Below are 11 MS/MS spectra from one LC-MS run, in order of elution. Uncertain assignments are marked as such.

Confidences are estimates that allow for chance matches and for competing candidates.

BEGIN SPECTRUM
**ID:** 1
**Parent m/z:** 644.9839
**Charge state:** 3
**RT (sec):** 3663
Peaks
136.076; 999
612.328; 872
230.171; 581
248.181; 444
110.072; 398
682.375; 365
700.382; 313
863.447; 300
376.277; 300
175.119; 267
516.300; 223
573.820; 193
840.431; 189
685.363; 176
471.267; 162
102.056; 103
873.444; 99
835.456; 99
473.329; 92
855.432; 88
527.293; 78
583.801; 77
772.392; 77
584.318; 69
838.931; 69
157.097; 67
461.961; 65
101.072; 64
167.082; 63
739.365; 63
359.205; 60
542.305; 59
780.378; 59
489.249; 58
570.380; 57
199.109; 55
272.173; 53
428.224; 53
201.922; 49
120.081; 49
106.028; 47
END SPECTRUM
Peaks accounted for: 101.07 is imm Q, 136.08 is imm Y, 157.10 is internal GV, 175.12 is y1, 230.17 is tag ion, 359.21 is y3, 428.22 is y4-H3PO4, 516.30 is b3, 527.29 is y5-H3PO4, 584.32 is y6-H3PO4, 612.33 is prec-H3PO4^3, 682.38 is b5-H2O, 685.36 is y7-H3PO4, 700.38 is b5, 772.39 is y8-H3PO4, 835.46 is a6, 863.45 is b6, 873.44 is y9-H3PO4
Best match: [+229.1629]-AQSPSYVTSTGVS[+79.9663]PSR - highly likely, 95%
Molecular formula: C76[13C]4H131N21[15N]O31P
Mass error: +5.5 ppm
Source protein: Plakophilin-4 (Pkp4, Q68FH0)
Taxon: Mus musculus
Neutral mass: 1931.930 Da
Residues whose order the peaks leave open: A1-S3, P4-S5, V7-S13, P14-S15

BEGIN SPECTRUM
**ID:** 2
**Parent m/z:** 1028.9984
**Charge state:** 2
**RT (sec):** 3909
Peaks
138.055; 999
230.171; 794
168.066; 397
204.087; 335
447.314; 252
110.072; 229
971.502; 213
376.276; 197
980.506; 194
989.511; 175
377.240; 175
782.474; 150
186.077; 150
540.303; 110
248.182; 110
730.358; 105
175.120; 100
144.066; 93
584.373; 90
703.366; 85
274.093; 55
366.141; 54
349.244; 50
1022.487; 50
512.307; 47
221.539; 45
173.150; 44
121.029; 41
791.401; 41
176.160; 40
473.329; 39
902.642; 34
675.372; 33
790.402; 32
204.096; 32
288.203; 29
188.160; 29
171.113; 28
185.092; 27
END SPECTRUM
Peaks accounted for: 110.07 is imm H, 230.17 is tag ion, 349.24 is a1, 376.28 is y1, 377.24 is b1, 447.31 is y2, 512.31 is a2, 540.30 is b2, 584.37 is y3, 675.37 is a3, 703.37 is b3, 782.47 is y5, 790.40 is b4
Best match: [+229.1629]-FYYSSGSSS[+79.9663]PTHAK[+229.1629] - about even, 55%; or [+229.1629]-FYYSS[+79.9663]GSSSPTHAK[+229.1629] - less likely, 20%; or [+229.1629]-FYYSSGS[+79.9663]SSPTHAK[+229.1629] - less likely, 10%; or [+229.1629]-FYYSSGSS[+79.9663]SPTHAK[+229.1629] - less likely, 10%
Source protein: Claudin-11 (Cldn11, Q60771)
Taxon: Mus musculus
Neutral mass: 2055.982 Da

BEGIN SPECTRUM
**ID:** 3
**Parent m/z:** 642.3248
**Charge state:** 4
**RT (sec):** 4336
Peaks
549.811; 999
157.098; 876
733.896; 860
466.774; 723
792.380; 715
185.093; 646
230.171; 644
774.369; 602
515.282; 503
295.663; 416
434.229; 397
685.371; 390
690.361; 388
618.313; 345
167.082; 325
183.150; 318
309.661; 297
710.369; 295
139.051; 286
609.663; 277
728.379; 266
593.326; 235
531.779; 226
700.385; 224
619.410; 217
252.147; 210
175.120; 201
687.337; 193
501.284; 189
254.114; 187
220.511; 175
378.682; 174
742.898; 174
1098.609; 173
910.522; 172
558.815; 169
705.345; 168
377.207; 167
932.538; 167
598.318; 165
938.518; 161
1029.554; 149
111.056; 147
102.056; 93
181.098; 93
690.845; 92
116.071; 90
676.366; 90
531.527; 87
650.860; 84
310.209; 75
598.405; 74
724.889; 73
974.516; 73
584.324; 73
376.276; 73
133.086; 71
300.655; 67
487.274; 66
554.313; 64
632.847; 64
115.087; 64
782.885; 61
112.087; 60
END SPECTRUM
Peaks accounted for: 112.09 is imm R-NH3, 157.10 is internal PS-CO, 167.08 is internal PS-H2O, 175.12 is y1, 185.09 is internal PS, 230.17 is tag ion, 310.21 is y3^2, 377.21 is b1, 434.23 is b2, 466.77 is y6^2, 501.28 is y7-H3PO4^2, 549.81 is y8-H3PO4^2, 554.31 is b4-CH4SO, 593.33 is y9-H3PO4^2, 618.31 is b4, 619.41 is y3, 685.37 is y11-H3PO4^2, 687.34 is b5-H2O, 690.85 is y10^2, 705.35 is b5, 728.38 is b6-CH4SO, 733.90 is y12-H3PO4^2, 774.37 is b6-H2O, 782.89 is y12^2, 792.38 is b6, 932.54 is y6, 938.52 is b8-CH4SO, 1098.61 is y8-H3PO4
Best match: [+229.1629]-M[+15.9949]GPSSSPIPSPSPS[+79.9663]PTDSK[+229.1629]R - almost certain, 99%
Molecular formula: C100[13C]8H179N26[15N]2O39PS
Mass error: +5.8 ppm
Source protein: Protein kinase C gamma type (Prkcg, P63318)
Taxon: Mus musculus
Neutral mass: 2565.270 Da
Residues whose order the peaks leave open: P3-S4, P7-I8, P9-S10, P11-S14, P15-D17, S18-K19

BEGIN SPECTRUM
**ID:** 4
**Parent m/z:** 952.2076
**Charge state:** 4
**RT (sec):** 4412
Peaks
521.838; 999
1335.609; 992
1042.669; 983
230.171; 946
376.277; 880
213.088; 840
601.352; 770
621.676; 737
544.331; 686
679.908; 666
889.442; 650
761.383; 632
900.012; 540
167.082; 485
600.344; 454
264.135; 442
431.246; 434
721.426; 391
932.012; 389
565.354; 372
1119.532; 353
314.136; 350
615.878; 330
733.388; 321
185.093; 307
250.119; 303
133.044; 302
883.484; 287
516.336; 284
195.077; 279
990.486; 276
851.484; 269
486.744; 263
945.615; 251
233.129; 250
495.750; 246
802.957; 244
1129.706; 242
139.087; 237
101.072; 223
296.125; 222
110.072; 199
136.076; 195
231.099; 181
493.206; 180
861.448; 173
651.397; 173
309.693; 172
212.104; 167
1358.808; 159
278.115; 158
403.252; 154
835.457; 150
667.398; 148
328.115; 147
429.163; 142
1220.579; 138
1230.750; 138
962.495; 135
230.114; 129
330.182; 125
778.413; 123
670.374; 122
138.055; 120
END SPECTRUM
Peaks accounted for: 101.07 is imm Q, 133.04 is imm C(cam), 136.08 is imm Y, 167.08 is internal SP-H2O, 185.09 is internal SP, 212.10 is internal QT-H2O, 213.09 is internal DP, 230.11 is internal QT, 230.17 is tag ion, 231.10 is internal TE, 296.13 is internal TDP-H2O, 314.14 is internal TDP, 328.12 is internal DPD, 376.28 is y1, 403.25 is a3, 429.16 is internal TDPD, 431.25 is b3, 516.34 is a4, 521.84 is y5^2, 544.33 is b4, 565.35 is y6^2, 601.35 is b5, 615.88 is y7^2, 621.68 is y13^3, 651.40 is y8^2, 667.40 is internal PPK[+229.1629]D, 679.91 is y9^2, 733.39 is a6, 761.38 is b6, 851.48 is y12-CH4SO^2, 861.45 is a7, 883.48 is y12^2, 889.44 is b7, 900.01 is y13-CH4SO^2, 932.01 is y13^2, 945.62 is y4, 962.50 is a8, 990.49 is b8, 1042.67 is y5, 1119.53 is b9, 1129.71 is y6, 1220.58 is b10, 1230.75 is y7, 1335.61 is b11, 1358.81 is y9
Best match: [+229.1629]-GGSLGC[+57.0215]QTETDPDTQS[+79.9663]PPYM[+15.9949]GATSPPK[+229.1629]DK[+229.1629] - more likely than not, 80%; or [+229.1629]-GGSLGC[+57.0215]QTETDPDT[+79.9663]QSPPYM[+15.9949]GATSPPK[+229.1629]DK[+229.1629] - less likely, 15%
Source protein: Protein piccolo (Pclo, Q9QYX7)
Taxon: Mus musculus
Neutral mass: 3804.801 Da

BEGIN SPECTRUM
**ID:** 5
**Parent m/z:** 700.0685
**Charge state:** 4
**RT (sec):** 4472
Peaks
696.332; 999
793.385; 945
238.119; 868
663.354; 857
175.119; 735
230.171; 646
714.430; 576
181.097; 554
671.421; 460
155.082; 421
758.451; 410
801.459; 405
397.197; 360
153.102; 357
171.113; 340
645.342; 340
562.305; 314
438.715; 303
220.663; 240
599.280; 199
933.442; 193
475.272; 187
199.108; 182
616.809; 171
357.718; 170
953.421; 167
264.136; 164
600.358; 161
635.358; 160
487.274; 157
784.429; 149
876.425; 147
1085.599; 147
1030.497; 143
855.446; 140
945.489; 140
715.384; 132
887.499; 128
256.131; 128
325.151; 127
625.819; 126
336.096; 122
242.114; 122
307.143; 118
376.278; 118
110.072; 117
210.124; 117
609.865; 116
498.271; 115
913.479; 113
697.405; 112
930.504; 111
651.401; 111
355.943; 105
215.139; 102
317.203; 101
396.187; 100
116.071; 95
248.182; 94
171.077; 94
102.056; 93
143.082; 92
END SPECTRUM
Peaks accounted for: 175.12 is y1, 230.17 is tag ion, 238.12 is internal TPG-H2O, 242.11 is internal PGS, 256.13 is internal TPG, 317.20 is b1, 336.10 is internal T[+79.9663]PG, 397.20 is y7^2, 438.72 is y8-H3PO4^2, 475.27 is b3, 562.31 is b4, 599.28 is y5, 635.36 is a5, 645.34 is b5-H2O, 663.35 is b5, 696.33 is y6, 793.39 is y7, 876.43 is y8-H3PO4, 933.44 is y9-H3PO4, 1030.50 is y10-H3PO4
Best match: [+229.1629]-SGTSTPTT[+79.9663]PGSTAITPGT[+79.9663]PPSYSSR - about even, 40%; or [+229.1629]-SGTSTPTTPGSTAIT[+79.9663]PGT[+79.9663]PPSYSSR - less likely, 25%; or [+229.1629]-SGTSTPT[+79.9663]TPGSTAITPGT[+79.9663]PPSYSSR - less likely, 10%; or [+229.1629]-SGTSTPTTPGS[+79.9663]TAITPGT[+79.9663]PPSYSSR - less likely, 5%; or none of these - less likely, 20%
Source protein: Microtubule-associated protein 2 (Map2, P20357)
Taxon: Mus musculus
Neutral mass: 2796.245 Da

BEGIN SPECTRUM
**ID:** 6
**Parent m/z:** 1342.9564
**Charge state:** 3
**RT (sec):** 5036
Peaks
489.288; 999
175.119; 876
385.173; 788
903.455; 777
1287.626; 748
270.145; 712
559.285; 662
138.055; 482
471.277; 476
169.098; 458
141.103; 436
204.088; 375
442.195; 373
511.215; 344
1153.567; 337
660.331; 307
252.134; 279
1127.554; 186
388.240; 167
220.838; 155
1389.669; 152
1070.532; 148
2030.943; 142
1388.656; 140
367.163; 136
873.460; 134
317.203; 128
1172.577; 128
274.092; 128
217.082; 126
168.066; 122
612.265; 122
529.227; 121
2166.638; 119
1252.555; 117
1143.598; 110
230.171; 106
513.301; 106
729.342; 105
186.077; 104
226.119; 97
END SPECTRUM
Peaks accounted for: 141.10 is internal PA-CO, 169.10 is internal PA, 175.12 is y1, 217.08 is internal TD, 230.17 is tag ion, 252.13 is internal ATP-H2O, 270.15 is internal ATP, 317.20 is b1, 385.17 is internal PATD, 388.24 is b2, 442.20 is internal PATDG, 471.28 is b3-H2O, 489.29 is b3, 529.23 is internal PATDGS, 559.29 is y5, 660.33 is y6, 873.46 is b7, 903.46 is y9, 1070.53 is b10-H2O, 1287.63 is y13, 1388.66 is y14, 1389.67 is y14 M+1
Best match: [+229.1629]-SATPATDGSAT[+79.9663]PATDGSVTPATDGSITPATDGSVTPATDR - less likely, 25%; or [+229.1629]-SATPATDGSATPATDGSVT[+79.9663]PATDGSITPATDGSVTPATDR - less likely, 20%; or [+229.1629]-SATPATDGS[+79.9663]ATPATDGSVTPATDGSITPATDGSVTPATDR - less likely, 15%; or [+229.1629]-SATPATDGSATPATDGSVTPATDGS[+79.9663]ITPATDGSVTPATDR - less likely, 5%; or none of these - less likely, 35%
Neutral mass: 4025.847 Da

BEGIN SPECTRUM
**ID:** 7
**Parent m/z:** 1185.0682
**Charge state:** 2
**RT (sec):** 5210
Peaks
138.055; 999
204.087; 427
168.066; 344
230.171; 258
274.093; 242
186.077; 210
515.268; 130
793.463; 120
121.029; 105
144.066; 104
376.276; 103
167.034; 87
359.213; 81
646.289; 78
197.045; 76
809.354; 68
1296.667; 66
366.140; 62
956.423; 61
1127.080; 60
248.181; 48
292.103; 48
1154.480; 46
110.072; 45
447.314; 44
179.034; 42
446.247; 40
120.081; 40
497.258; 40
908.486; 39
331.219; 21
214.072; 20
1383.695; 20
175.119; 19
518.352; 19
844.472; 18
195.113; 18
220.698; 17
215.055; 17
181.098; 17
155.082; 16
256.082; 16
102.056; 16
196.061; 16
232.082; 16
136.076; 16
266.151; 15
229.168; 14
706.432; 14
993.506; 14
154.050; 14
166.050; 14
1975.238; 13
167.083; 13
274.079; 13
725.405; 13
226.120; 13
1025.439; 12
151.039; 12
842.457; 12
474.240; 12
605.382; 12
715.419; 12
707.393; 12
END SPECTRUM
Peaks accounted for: 102.06 is imm E, 120.08 is imm F, 136.08 is imm Y, 230.17 is tag ion, 331.22 is a1, 359.21 is b1, 376.28 is y1, 446.25 is b2, 447.31 is y2, 515.27 is b3-H3PO4, 518.35 is y3, 605.38 is y4, 706.43 is y5, 725.41 is b5-H3PO4, 793.46 is y6, 908.49 is y7, 1296.67 is y11, 1383.70 is y12
Best match: [+229.1629]-ESS[+79.9663]PLYSPGFSDSTSAAK[+229.1629] - highly likely, 85%; or [+229.1629]-ESSPLY[+79.9663]SPGFSDSTSAAK[+229.1629] - less likely, 10%
Molecular formula: C95[13C]8H160N21[15N]2O38P
Mass error: -1.0 ppm
Source protein: Microtubule-associated protein 1B (Map1b, P14873)
Taxon: Mus musculus
Neutral mass: 2368.122 Da
Residues whose order the peaks leave open: S3-Y6, P8-S11

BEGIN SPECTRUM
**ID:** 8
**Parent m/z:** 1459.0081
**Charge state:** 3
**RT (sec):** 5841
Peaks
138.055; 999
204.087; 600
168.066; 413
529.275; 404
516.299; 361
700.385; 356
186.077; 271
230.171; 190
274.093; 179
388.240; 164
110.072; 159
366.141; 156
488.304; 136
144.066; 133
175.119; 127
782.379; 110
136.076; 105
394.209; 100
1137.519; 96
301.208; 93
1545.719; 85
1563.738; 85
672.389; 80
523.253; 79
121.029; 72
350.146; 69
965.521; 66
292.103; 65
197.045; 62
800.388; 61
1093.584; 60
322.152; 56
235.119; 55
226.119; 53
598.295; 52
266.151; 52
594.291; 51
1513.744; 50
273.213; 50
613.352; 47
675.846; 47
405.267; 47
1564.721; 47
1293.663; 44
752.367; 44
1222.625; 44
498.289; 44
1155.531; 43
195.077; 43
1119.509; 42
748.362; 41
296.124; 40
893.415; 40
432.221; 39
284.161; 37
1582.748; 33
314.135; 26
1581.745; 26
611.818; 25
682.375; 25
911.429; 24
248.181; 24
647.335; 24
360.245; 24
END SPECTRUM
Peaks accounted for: 110.07 is imm H, 136.08 is imm Y, 175.12 is y1, 226.12 is internal QP, 230.17 is tag ion, 235.12 is internal HP, 266.15 is internal PPA, 273.21 is a1, 296.12 is internal PSE-H2O, 301.21 is b1, 314.14 is internal PSE, 322.15 is internal HPS, 350.15 is internal PDH, 360.25 is a2, 388.24 is b2, 394.21 is internal PPAQ, 432.22 is y3, 488.30 is a3, 498.29 is b3-H2O, 516.30 is b3, 523.25 is internal PPAQE, 529.28 is y4, 594.29 is internal PPAQEA, 598.30 is y5-H2O, 613.35 is b4, 672.39 is a5, 682.38 is b5-H2O, 700.39 is b5, 782.38 is y7-H2O, 800.39 is y7, 911.43 is y8-H2O, 965.52 is b8, 1093.58 is b9, 1137.52 is y10-H2O, 1155.53 is y10, 1222.63 is b10, 1293.66 is b11, 1513.74 is b13, 1563.74 is y14-H2O, 1564.72 is y14-NH3, 1581.75 is y14, 1582.75 is y14 M+1
Best match: [+229.1629]-ASQPSPPAQEAGYSTLAQSYT[+79.9663]PDHPSELPEEPSSPQER - less likely, 30%; or [+229.1629]-ASQPSPPAQEAGYSTLAQSY[+79.9663]TPDHPSELPEEPSSPQER - less likely, 15%; or [+229.1629]-ASQPSPPAQEAGYSTLAQSYTPDHPSELPEEPSS[+79.9663]PQER - less likely, 15%; or [+229.1629]-ASQPSPPAQEAGYSTLAQS[+79.9663]YTPDHPSELPEEPSSPQER - less likely, 15%; or none of these - less likely, 25%
Neutral mass: 4374.002 Da

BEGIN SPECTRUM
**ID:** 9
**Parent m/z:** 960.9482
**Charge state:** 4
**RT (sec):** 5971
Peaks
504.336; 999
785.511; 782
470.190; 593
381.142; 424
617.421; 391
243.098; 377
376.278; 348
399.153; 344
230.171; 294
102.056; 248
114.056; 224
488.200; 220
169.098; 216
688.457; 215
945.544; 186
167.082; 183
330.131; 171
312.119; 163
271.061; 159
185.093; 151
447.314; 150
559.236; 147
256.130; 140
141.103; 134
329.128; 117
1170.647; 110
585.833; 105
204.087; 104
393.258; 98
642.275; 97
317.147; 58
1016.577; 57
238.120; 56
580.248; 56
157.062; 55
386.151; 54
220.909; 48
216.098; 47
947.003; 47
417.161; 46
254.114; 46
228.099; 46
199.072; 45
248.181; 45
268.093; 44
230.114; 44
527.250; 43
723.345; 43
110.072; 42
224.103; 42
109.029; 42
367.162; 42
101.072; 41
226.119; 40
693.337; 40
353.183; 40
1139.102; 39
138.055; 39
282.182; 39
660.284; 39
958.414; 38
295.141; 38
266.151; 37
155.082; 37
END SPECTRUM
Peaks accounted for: 101.07 is imm Q, 102.06 is imm E, 114.06 is b1, 141.10 is internal PA-CO, 155.08 is internal PG, 167.08 is internal PS-H2O, 169.10 is internal PA, 185.09 is internal PS, 216.10 is internal SGA, 226.12 is internal PGA, 230.11 is internal TQ, 230.17 is tag ion, 238.12 is internal PSA-H2O, 243.10 is b2, 256.13 is internal PSA, 282.18 is internal PAL, 312.12 is b3-H2O, 317.15 is internal SSAA, 329.13 is internal AC[+57.0215]P, 330.13 is b3, 376.28 is y1, 386.15 is internal PGAC[+57.0215], 393.26 is y6^2, 399.15 is b4-H2O, 417.16 is b4, 447.31 is y2, 470.19 is b5-H2O, 488.20 is b5, 504.34 is y3, 559.24 is b6, 585.83 is y10^2, 617.42 is y4, 642.28 is b7-H2O, 660.28 is b7, 688.46 is y5, 785.51 is y6, 945.54 is y7, 947.00 is y20-H2O^2, 1016.58 is y8, 1170.65 is y10
Best match: [+42.0106]-AESSAATQS[+79.9663]PSVSSSSSGAEPSALGGGGGSPGAC[+57.0215]PALGAK[+229.1629] - more likely than not, 65%; or [+42.0106]-AESSAATQSPSVSSSSSGAEPSALGGGGGS[+79.9663]PGAC[+57.0215]PALGAK[+229.1629] - less likely, 10%; or none of these - less likely, 25%
Neutral mass: 3839.764 Da

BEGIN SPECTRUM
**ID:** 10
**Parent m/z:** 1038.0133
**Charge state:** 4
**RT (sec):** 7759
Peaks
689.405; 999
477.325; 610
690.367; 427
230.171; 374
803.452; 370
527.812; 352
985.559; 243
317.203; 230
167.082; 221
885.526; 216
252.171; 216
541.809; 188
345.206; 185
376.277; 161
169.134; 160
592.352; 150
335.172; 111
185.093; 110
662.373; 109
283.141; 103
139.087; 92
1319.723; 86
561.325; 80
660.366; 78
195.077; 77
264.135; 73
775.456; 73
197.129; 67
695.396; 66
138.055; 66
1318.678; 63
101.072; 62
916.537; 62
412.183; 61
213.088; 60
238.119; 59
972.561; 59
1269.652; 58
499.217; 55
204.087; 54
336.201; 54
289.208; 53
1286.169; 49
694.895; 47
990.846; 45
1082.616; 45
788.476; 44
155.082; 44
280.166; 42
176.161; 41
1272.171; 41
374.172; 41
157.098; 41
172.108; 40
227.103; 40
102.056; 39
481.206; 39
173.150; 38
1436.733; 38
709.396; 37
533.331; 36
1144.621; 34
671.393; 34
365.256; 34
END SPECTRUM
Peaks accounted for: 101.07 is imm Q, 102.06 is imm E, 155.08 is internal PG, 157.10 is internal PS-CO, 167.08 is internal PS-H2O, 169.13 is internal VP-CO, 185.09 is internal PS, 197.13 is internal VP, 213.09 is internal PD, 227.10 is internal PE, 230.17 is tag ion, 283.14 is internal PGQ, 289.21 is a1, 317.20 is b1, 336.20 is y4-H2O^2, 345.21 is y4^2, 374.17 is internal PFE, 376.28 is y1, 412.18 is internal PGQE, 477.33 is y2, 499.22 is internal PGQES, 533.33 is a3, 561.33 is b3, 592.35 is y3, 662.37 is a4, 671.39 is y4-H2O, 689.41 is y4, 690.37 is b4, 775.46 is a5, 788.48 is y5, 803.45 is b5, 885.53 is y6, 916.54 is b6, 972.56 is y7, 985.56 is b7-H3PO4, 1082.62 is b8-H3PO4, 1269.65 is y10-NH3
Best match: [+229.1629]-SPFEIIS[+79.9663]PPAS[+79.9663]PPEMTGQRVPSAPGQESPVPDTK[+229.1629] - more likely than not, 65%; or [+229.1629]-SPFEIIS[+79.9663]PPASPPEMTGQRVPS[+79.9663]APGQESPVPDTK[+229.1629] - less likely, 10%; or [+229.1629]-SPFEIIS[+79.9663]PPASPPEMT[+79.9663]GQRVPSAPGQESPVPDTK[+229.1629] - less likely, 5%; or none of these - less likely, 20%
Source protein: Microtubule-associated protein 1A (Map1a, Q9QYR6)
Taxon: Mus musculus
Neutral mass: 4148.024 Da

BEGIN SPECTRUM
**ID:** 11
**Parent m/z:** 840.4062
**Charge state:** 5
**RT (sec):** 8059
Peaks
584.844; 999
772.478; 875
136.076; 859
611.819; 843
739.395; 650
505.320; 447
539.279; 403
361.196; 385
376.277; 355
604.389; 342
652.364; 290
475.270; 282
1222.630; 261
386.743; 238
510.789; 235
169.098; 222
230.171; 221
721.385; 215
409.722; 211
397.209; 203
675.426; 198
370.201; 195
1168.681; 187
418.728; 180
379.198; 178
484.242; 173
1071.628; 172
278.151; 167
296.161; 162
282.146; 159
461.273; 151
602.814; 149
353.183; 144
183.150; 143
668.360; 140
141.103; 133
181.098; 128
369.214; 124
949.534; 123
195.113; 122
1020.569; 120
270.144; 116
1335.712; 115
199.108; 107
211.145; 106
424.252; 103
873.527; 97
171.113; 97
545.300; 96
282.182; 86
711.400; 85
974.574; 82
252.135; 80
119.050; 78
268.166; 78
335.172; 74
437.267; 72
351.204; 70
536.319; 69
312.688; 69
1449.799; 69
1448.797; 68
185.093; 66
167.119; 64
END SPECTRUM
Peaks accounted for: 136.08 is imm Y, 141.10 is internal PA-CO, 167.12 is internal PP-CO, 169.10 is internal PA, 171.11 is internal AV, 181.10 is internal PT-H2O, 183.15 is internal PL-CO, 185.09 is internal SP, 195.11 is internal PP, 199.11 is internal PT, 211.15 is internal PL, 230.17 is tag ion, 268.17 is internal PAV, 270.14 is b3^2, 278.15 is internal PPT-H2O, 282.18 is internal PLA, 296.16 is internal PPT, 361.20 is b5-H2O^2, 369.21 is internal SPLA, 370.20 is b5^2, 376.28 is y1, 386.74 is y5^2, 397.21 is internal PPTT, 409.72 is b6-H2O^2, 418.73 is b6^2, 424.25 is b2, 437.27 is y6^2, 475.27 is b7^2, 484.24 is internal PLASD, 505.32 is y2, 510.79 is b8^2, 536.32 is y8^2, 539.28 is b3, 545.30 is b9-H2O^2, 584.84 is y9^2, 602.81 is b10-H2O^2, 604.39 is y3, 611.82 is b10^2, 652.36 is b4, 668.36 is b11^2, 675.43 is y4, 711.40 is a5, 721.39 is b5-H2O, 739.40 is b5, 772.48 is y5, 873.53 is y6, 949.53 is b7, 974.57 is y7, 1020.57 is b8, 1071.63 is y8, 1168.68 is y9, 1222.63 is b10, 1335.71 is b11, 1448.80 is b12, 1449.80 is b12 M+1
Best match: [+229.1629]-GHDLSPLASDILTNTS[+79.9663]GSM[+15.9949]DEGDDYLPPTTPAVEK[+229.1629] - less likely, 25%; or [+229.1629]-GHDLSPLASDILTNTSGS[+79.9663]M[+15.9949]DEGDDYLPPTTPAVEK[+229.1629] - less likely, 25%; or [+229.1629]-GHDLSPLASDILT[+79.9663]NTSGSM[+15.9949]DEGDDYLPPTTPAVEK[+229.1629] - less likely, 20%; or [+229.1629]-GHDLSPLASDILTNT[+79.9663]SGSM[+15.9949]DEGDDYLPPTTPAVEK[+229.1629] - less likely, 20%
Source protein: Microtubule-associated protein 2 (Map2, P20357)
Taxon: Mus musculus
Neutral mass: 4196.995 Da

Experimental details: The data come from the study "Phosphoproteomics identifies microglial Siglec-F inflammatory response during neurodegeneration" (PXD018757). Taxon: Mus musculus. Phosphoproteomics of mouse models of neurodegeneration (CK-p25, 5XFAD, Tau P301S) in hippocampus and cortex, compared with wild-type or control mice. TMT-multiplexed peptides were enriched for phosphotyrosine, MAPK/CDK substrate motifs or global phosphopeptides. Proteolytic enzyme: trypsin. The technique used to fragment the peptides was HCD.